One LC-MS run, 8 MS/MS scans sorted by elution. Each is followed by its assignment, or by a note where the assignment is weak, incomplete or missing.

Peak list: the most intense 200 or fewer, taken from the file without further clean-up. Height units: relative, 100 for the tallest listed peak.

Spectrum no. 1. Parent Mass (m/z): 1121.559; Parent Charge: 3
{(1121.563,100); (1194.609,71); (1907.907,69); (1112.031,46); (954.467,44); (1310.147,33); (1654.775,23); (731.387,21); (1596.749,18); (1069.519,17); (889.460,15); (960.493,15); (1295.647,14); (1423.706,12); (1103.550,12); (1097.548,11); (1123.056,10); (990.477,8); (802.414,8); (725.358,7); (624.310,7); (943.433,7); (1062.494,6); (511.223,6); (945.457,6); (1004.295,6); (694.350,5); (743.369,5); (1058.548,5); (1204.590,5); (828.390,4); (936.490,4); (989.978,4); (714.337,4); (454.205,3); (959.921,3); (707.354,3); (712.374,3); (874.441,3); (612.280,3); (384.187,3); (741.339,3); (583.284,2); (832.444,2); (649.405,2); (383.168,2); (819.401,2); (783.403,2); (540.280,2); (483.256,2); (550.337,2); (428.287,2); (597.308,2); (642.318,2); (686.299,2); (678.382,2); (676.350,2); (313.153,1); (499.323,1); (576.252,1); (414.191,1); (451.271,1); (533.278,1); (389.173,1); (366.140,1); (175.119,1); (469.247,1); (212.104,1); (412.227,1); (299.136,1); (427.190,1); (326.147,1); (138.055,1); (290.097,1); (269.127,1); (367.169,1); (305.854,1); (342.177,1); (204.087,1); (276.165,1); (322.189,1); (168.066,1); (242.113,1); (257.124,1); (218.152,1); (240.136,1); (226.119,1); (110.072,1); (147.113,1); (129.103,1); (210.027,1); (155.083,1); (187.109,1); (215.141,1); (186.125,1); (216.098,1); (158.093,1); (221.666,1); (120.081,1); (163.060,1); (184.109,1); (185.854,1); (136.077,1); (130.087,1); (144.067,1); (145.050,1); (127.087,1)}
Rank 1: SGAGAGAGLTPNTAVGTAPGVC(cam)AGATPHASAPGMLASR with an M+1 precursor
Assignment confidence: likely
Other contenders: SGAGAGAGLTPN(deam)TAVGTAPGVC(cam)AGATPHASAPGMLASR - long shot
A deamidated peptide is hard to tell from a heavier isotope of the unmodified one.
Protein match: AP2 domain transcription factor AP2X-7 (BN1205_031045, V4ZAZ4) | Residues: 692-729 | Measured neutral mass: 3361.655 Da (M+1 peak)
Assigned peaks for the first candidate:
imm(H)	110.072
internal PG-CO	127.087
internal PG	155.083
y1-NH3+	158.093
y1+	175.119
internal PN-CO	184.109
internal PN	212.104
b3+	216.098
internal APG	226.119
internal GAGA	257.124
b5-H2O+	326.147
internal HASA	367.169
b6-H2O+	383.168
internal PNTA	384.187
b7-H2O+	454.205
internal PNTAV	483.256
b8-H2O+	511.223
y11-H2O++	540.280
b9-H2O+	624.310
b9+	642.318
b10-H2O+	725.358
y7+	731.387
b10+	743.369
y8+	802.414
y9+	889.460
y20-H2O++	945.457
b12+	954.467
y10+	960.493
y21++	989.978
y21++ 13C	990.477
y11+	1097.548
y12+	1194.609
y26++	1204.590
y13+	1295.647
y28++	1310.147
y15+	1423.706
y17+	1654.775
y20+	1907.907

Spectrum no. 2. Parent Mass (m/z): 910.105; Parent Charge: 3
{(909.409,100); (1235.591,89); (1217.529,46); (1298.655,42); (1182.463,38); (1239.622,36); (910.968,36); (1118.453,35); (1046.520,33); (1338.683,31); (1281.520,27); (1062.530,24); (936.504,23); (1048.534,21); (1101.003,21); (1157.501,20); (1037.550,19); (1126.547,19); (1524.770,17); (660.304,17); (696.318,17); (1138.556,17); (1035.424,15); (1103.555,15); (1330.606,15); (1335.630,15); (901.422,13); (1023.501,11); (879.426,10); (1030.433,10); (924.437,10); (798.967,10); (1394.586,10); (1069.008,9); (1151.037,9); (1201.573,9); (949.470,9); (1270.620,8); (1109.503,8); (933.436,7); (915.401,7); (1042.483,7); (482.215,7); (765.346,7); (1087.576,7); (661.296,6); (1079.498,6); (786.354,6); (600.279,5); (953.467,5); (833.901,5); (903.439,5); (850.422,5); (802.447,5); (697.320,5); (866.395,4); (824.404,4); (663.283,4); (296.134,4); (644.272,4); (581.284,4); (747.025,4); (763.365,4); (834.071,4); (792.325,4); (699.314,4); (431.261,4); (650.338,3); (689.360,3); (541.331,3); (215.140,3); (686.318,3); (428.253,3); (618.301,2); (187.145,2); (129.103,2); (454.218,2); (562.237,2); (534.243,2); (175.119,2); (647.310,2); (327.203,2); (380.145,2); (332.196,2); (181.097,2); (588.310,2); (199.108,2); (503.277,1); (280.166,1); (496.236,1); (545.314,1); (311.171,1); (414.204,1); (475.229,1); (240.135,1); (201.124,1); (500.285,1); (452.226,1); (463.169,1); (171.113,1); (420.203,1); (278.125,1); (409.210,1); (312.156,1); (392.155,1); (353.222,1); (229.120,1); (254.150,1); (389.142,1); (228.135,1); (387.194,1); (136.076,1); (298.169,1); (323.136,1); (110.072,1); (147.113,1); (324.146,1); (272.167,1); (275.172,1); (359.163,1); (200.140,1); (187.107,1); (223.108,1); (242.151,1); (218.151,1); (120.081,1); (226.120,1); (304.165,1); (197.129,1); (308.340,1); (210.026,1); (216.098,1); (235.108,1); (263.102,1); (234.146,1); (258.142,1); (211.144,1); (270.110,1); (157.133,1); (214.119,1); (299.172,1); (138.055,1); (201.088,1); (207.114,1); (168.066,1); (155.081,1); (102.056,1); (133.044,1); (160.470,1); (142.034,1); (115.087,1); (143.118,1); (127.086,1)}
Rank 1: IDPTVTM(ox)MTVEEKPDVTYNDVGGAK with an M+2 precursor
Assignment confidence: toss-up
Other contenders: IDPTVTMM(ox)TVEEKPDVTYNDVGGAK with an M+2 precursor - long shot
Positional isomers that this scan does not fully resolve.
Measured neutral mass: 2727.293 Da (M+2 peak)
Assigned peaks for the first candidate:
imm(E)	102.056
y1-H2O+	129.103
imm(Y)	136.076
y1+	147.113
y2-H2O+	200.140
a2+	201.124
y2+	218.151
b2+	229.120
y3-NH3+	258.142
y3+	275.172
y4+	332.196
b4-H2O+	409.210
y5+	431.261
y9-NH3++	454.218
y12++	618.301
precursor-H2O+++	903.439
y9+	924.437
y10+	1023.501
y20-CH4SO++	1069.008
y20++	1101.003
y11+	1138.556
y12+	1235.591
b14-CH4SO+	1524.770

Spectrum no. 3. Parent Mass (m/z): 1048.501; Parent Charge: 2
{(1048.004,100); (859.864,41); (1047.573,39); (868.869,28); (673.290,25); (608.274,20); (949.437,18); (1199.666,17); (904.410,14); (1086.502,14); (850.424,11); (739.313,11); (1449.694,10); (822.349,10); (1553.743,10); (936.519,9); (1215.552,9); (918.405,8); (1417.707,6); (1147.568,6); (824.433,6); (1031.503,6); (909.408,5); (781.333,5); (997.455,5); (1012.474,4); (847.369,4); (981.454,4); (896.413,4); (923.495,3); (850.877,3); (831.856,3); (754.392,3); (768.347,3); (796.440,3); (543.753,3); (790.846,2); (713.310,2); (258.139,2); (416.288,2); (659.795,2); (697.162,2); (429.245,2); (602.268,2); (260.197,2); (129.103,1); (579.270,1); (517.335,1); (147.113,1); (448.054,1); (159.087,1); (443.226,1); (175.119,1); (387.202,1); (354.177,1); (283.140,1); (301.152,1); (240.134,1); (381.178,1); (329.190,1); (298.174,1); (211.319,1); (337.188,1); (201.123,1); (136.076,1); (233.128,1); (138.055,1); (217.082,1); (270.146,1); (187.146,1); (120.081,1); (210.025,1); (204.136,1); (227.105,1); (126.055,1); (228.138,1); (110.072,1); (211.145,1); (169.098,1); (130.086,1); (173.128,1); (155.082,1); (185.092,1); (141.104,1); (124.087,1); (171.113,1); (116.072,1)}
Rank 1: TREGNDLYHEMMTTGVIK with an M+1 precursor
Assignment confidence: near certain
Matched intensity: 58% | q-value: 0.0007 | Protein match: ATP synthase subunit beta (BN1205_072870, A0A0F7UVN4) | Residues: 261-278 | Measured neutral mass: 2094.987 Da (M+1 peak)
Assigned peaks:
imm(H)	110.072
y1-H2O+	129.103
y1-NH3+	130.086
imm(Y)	136.076
y1+	147.113
y2+	260.197
b3+	387.202
y4+	416.288
y5+	517.335
b9++	543.753
b10++	608.274
b6+	673.290
b12++	739.313
b13-NH3++	781.333
b14-NH3++	831.856
b15-H2O++	859.864
b15++	868.869
b16-H2O++	909.408
b16++	918.405
b8+	949.437
precursor++	1048.004
b9+	1086.502
b10+	1215.552

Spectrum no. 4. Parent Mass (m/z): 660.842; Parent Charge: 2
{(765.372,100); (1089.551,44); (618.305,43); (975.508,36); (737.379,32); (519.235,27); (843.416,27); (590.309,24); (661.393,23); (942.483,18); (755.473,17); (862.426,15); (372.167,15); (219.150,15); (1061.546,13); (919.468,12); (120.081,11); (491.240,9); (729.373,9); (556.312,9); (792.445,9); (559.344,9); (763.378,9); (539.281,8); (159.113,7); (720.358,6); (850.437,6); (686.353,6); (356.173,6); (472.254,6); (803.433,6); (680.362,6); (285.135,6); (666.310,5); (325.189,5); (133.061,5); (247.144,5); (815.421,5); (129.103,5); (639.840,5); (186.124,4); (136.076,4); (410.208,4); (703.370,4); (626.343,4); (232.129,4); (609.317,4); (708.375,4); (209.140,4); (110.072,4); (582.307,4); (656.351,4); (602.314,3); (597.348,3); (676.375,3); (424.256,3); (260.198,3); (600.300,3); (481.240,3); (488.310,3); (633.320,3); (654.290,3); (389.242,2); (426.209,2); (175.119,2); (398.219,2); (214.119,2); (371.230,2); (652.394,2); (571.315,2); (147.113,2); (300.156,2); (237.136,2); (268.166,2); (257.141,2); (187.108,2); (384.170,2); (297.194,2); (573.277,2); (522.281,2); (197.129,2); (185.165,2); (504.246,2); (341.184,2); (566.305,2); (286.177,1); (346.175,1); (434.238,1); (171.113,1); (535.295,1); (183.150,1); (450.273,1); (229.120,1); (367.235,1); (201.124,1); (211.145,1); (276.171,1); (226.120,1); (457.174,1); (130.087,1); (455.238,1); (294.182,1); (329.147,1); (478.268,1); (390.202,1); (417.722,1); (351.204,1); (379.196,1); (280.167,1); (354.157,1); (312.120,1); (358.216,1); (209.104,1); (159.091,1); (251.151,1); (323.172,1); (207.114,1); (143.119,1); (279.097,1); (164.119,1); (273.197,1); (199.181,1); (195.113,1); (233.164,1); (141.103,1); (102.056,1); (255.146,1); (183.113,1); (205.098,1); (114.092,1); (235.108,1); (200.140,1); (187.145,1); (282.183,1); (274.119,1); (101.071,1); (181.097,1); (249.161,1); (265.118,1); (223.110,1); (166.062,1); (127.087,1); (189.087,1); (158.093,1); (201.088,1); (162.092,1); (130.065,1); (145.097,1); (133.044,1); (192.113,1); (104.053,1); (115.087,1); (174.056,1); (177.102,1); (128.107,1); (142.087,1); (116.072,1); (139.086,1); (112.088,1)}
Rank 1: FVYAHFPINVN
Assignment confidence: near certain
Matched intensity: 58% | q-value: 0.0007 | Protein match: 60S ribosomal protein L9, putative (BN1205_032480, B9PT01) | Residues: 93-103 | Measured neutral mass: 1319.669 Da
Assigned peaks:
imm(H)	110.072
imm(F)	120.081
y1+	133.061
imm(Y)	136.076
internal PI-CO	183.150
internal YA-CO	207.114
internal AH	209.104
internal PI	211.145
y2-H2O+	214.119
a2+	219.150
y2+	232.129
internal YA	235.108
b2+	247.144
internal HF-CO	257.141
internal HF	285.135
internal PIN	325.189
y3-NH3+	329.147
y3+	346.175
internal AHF	356.173
internal FPI	358.216
internal YAH	372.167
b3+	410.208
internal PINV	424.256
internal FPIN	472.254
b4+	481.240
internal YAHF	519.235
y5-NH3+	539.281
y5+	556.312
a5+	590.309
b5-H2O+	600.300
b5+	618.305
y6-NH3+	686.353
y6+	703.370
a6+	737.379
b6+	765.372
b7+	862.426
b8+	975.508
b9+	1089.551

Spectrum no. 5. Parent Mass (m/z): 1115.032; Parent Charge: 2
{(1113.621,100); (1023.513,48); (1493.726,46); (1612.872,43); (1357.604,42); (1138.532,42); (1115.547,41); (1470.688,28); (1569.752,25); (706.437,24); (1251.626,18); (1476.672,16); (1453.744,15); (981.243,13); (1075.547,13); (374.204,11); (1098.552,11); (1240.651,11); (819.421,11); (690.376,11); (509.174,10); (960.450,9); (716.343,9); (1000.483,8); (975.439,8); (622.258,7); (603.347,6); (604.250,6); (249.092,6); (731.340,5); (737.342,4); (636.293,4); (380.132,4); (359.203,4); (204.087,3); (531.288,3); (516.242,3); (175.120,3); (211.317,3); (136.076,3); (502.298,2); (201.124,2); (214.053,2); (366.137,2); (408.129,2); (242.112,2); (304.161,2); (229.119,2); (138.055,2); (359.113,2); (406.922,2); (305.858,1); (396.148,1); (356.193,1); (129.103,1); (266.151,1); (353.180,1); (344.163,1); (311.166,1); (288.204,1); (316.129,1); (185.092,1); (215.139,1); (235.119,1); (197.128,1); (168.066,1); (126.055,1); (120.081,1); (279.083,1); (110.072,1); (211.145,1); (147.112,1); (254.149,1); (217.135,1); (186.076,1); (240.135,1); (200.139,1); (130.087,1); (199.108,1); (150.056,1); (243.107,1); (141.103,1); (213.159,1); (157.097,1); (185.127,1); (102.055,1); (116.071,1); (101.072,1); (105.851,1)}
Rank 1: TM(ox)MELLNQLDGFESTQNIK with an M+1 precursor
Assignment confidence: likely
Other contenders: TMM(ox)ELLNQLDGFESTQNIK with an M+1 precursor - long shot
Positional isomers that this scan does not fully resolve.
Protein match: 26S protease regulatory subunit 8, putative (BN1205_073480, B9PKJ6) | Residues: 275-293 | Measured neutral mass: 2228.049 Da (M+1 peak)
Assigned peaks for the first candidate:
imm(Q)	101.072
imm(E)	102.055
imm(F)	120.081
y1-H2O+	129.103
y1-NH3+	130.087
y1+	147.112
b2-CH4SO+	185.092
internal LD-CO	201.124
internal LD	229.119
internal NQ	243.107
b2+	249.092
internal M(ox)M	279.083
internal LNQ	356.193
b3+	380.132
y4+	502.298
b4+	509.174
y5+	603.347
b5-H2O+	604.250
b5+	622.258
y6+	690.376
y7+	819.421
y9+	1023.513
y10+	1138.532
y11+	1251.626
y13+	1493.726

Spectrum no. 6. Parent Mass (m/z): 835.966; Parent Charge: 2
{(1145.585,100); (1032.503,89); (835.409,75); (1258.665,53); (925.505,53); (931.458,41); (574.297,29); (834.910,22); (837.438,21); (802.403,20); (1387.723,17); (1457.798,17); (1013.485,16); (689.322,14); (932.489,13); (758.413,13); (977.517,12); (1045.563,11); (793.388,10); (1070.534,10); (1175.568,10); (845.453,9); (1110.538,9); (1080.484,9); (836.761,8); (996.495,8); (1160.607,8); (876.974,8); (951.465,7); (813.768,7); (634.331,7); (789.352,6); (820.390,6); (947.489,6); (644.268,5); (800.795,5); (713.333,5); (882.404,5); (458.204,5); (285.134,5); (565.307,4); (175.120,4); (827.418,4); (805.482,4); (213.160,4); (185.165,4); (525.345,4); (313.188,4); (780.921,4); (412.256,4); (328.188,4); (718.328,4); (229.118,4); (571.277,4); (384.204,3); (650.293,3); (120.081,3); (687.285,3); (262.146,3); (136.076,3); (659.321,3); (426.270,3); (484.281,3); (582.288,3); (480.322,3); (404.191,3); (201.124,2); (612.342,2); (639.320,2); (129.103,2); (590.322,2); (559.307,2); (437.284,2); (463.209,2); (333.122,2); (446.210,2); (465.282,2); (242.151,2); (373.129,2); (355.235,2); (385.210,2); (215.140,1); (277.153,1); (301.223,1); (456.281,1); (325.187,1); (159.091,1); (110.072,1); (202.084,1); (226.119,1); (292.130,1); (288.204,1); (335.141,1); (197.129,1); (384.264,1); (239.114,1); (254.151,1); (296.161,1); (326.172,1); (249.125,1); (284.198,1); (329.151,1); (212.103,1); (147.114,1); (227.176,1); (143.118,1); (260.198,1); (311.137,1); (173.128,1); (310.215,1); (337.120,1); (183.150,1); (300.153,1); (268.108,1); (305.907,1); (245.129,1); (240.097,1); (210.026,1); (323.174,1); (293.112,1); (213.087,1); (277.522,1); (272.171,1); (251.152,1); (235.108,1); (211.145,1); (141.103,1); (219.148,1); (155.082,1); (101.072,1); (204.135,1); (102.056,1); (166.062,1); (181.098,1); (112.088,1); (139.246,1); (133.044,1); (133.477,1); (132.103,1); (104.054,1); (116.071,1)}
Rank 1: VIAQLLTELDGINDR with an M+1 precursor
Assignment confidence: near certain
Matched intensity: 42% | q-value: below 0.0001 | Protein match: ATPase, AAA family domain-containing protein (BN1205_024870, A0A0F7UXP4) | Residues: 1070-1084 | Measured neutral mass: 1669.917 Da (M+1 peak)
Assigned peaks:
imm(Q)	101.072
imm(E)	102.056
imm(R-NH3)	112.088
y1+	175.120
a2+	185.165
internal LT-H2O	197.129
internal LD-CO	201.124
b2+	213.160
internal LT	215.140
internal LL	227.176
internal LD	229.118
internal QL	242.151
b3+	284.198
internal IAQ	313.188
internal QLL	355.235
a4+	384.264
y3+	404.191
b4+	412.256
internal IAQL	426.270
internal QLLT	456.281
b5+	525.345
y5+	574.297
y6+	689.322
y7+	802.403
y8+	931.458
y9+	1032.503
y10+	1145.585
y11+	1258.665

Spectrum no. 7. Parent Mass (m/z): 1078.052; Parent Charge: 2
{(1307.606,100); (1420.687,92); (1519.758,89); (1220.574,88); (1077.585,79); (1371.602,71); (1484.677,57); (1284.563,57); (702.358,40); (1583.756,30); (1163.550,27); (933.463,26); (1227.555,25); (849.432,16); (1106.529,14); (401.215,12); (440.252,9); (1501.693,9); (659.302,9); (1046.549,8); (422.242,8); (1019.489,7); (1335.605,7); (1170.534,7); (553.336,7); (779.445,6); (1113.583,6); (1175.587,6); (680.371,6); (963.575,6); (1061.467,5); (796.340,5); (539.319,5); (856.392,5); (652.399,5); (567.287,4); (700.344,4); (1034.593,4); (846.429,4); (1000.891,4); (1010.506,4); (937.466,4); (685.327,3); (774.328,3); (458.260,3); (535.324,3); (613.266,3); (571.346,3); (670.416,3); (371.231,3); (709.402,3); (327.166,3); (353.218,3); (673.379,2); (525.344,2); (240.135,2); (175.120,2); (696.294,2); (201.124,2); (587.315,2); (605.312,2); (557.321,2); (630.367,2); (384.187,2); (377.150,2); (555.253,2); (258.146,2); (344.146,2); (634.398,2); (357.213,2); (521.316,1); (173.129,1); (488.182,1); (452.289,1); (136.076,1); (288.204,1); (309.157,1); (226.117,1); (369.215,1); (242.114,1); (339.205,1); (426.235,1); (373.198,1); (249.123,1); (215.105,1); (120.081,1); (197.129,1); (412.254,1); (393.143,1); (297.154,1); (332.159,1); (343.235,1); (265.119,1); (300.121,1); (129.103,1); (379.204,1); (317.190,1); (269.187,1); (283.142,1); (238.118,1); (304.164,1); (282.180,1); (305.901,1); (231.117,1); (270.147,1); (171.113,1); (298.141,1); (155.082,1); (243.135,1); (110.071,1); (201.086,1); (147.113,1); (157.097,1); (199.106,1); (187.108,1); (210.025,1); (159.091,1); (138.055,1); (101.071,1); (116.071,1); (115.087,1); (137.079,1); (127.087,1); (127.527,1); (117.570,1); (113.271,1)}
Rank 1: SLIGSIVLSGGSSM(ox)FPGFPER with an M+1 precursor
Assignment confidence: very likely
Matched intensity: 72% | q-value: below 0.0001 | Protein match: Actin like protein ALP1 (BN1205_070570, B6KS69) | Residues: 321-341 | Measured neutral mass: 2154.089 Da (M+1 peak)
Assigned peaks:
imm(F)	120.081
a2+	173.129
y1+	175.120
b2+	201.124
internal IGS-H2O	240.135
internal IGS	258.146
y2+	304.164
a4+	343.235
b4-H2O+	353.218
internal GSIV	357.213
b4+	371.231
y3-NH3+	384.187
y3+	401.215
b5-H2O+	440.252
b5+	458.260
b6-H2O+	553.336
b6+	571.346
y5+	605.312
b7-H2O+	652.399
b7+	670.416
y6-NH3+	685.327
y6+	702.358
y7+	849.432
y10-CH4SO+	1106.529
y11-CH4SO+	1163.550
y10+	1170.534
y12-CH4SO+	1220.574
y11+	1227.555
y12+	1284.563
y13-CH4SO+	1307.606
y13+	1371.602
y14-CH4SO+	1420.687
y14+	1484.677
y15-CH4SO+	1519.758
y15+	1583.756

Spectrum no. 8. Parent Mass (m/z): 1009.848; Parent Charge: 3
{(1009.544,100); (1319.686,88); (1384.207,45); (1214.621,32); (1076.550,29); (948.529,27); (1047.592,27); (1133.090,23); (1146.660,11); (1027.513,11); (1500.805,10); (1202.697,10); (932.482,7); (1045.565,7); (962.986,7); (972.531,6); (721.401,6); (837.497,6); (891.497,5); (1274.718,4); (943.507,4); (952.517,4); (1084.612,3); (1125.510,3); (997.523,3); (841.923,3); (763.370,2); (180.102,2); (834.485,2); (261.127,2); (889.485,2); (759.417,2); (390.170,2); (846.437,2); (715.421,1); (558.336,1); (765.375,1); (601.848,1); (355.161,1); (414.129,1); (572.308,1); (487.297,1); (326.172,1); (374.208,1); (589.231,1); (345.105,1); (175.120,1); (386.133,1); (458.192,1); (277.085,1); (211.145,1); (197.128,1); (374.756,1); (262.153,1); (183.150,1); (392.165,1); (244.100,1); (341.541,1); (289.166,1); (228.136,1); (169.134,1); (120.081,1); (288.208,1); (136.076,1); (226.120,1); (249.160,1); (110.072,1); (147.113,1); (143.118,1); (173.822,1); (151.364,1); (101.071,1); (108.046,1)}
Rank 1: LM(ox)EPIYLVEIQC(cam)PEQVVGGIYGVLNR plus a sodium ion in place of a proton (+21.982 Da), site not determined
Assignment confidence: very likely
Protein match: Elongation factor 2 (EEF2, P13639) | Residues: 740-765 | Measured neutral mass: 3026.522 Da
Assigned peaks:
imm(Q)	101.071
imm(Y)	136.076
y1+	175.120
internal PI-CO	183.150
b2-CH4SO+	197.128
internal PI	211.145
internal QV	228.136
b2+	261.127
internal M(ox)E	277.085
y2+	289.166
b3-CH4SO+	326.172
internal PEQ	355.161
internal PIY	374.208
b3+	390.170
y5+	558.336
y6+	721.401
b6+	763.370
y7+	834.485
y8+	891.497
y9+	948.529
y10+	1047.592
y19++	1076.550
y20++	1133.090
y11+	1146.660
y21++	1214.621
y12+	1274.718
y23++	1319.686
y24++	1384.207
y14+	1500.805

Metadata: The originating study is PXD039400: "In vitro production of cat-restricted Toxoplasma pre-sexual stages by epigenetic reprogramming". The study covers Homo sapiens and Toxoplasma gondii RH. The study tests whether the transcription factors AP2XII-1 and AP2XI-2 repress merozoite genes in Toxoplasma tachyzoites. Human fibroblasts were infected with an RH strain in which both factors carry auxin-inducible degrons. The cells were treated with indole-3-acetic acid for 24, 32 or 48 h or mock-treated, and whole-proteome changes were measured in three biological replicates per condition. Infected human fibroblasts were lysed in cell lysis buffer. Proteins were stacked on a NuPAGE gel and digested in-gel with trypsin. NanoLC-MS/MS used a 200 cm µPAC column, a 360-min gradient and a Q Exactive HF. Experimental condition: strain: RH AP2XII-1 mAID / AP2XI-2 mAID; material: infected human foreskin fibroblast cells; genotype: AP2XII-1 and AP2XI-2 conditional double knockdown (auxin-inducible degron); treatment: indole-3-acetic acid (AP2 depletion); time: 48 h; medium: DMEM with 10% fetal bovine serum. Proteolytic enzyme: trypsin. The peptides were measured on Q Exactive HF.